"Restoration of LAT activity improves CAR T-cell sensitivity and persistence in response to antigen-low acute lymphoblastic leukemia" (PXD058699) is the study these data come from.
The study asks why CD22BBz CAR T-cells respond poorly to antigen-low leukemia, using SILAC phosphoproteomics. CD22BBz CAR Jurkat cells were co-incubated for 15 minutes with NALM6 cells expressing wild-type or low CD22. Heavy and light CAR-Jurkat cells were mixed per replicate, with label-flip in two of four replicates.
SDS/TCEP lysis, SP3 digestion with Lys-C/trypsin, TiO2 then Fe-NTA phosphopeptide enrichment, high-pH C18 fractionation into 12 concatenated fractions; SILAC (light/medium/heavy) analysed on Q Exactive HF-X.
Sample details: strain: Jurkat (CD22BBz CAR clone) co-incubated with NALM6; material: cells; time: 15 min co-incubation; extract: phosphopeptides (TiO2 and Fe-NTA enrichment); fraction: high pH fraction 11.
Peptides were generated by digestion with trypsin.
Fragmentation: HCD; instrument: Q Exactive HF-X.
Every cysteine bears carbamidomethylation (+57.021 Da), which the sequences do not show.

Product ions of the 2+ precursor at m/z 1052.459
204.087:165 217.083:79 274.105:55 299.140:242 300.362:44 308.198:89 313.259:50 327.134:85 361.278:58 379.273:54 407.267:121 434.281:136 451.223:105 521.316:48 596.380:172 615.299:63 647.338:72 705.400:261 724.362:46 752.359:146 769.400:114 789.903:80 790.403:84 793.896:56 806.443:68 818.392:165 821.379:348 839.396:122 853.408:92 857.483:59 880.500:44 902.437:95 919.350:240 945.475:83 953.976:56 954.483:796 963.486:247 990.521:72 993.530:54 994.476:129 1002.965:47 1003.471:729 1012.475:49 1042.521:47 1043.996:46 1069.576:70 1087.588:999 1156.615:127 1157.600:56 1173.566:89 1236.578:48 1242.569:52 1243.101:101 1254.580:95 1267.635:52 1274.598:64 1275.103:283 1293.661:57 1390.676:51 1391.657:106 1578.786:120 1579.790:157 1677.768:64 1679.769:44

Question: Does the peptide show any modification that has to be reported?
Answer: Yes. The peptide carries the following: phosphorylation on S4, phosphorylation on S8 and a heavy SILAC label on R19.

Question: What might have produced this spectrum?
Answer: AMVS[Phospho]PFHS[Phospho]PPSTPSSPGVR[Label:13C(6)]
Estimated probability: 99%

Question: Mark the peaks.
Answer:
1087.588	y11
1003.471	p-H3PO4(2+)
705.400	y7
919.350	b8-H3PO4
818.392	y15(2+)
752.359	b7-H3PO4
434.281	y4
1156.615	y12-H3PO4
769.400	y15-H3PO4(2+)
1391.657	y13
902.437	y17-H3PO4(2+)
1254.580	y12
990.521	y10
647.338	y13-H3PO4(2+)
1069.576	y11-H2O
806.443	y8
615.299	b6-H3PO4
1293.661	y13-H3PO4
521.316	y5
1236.578	y12-H2O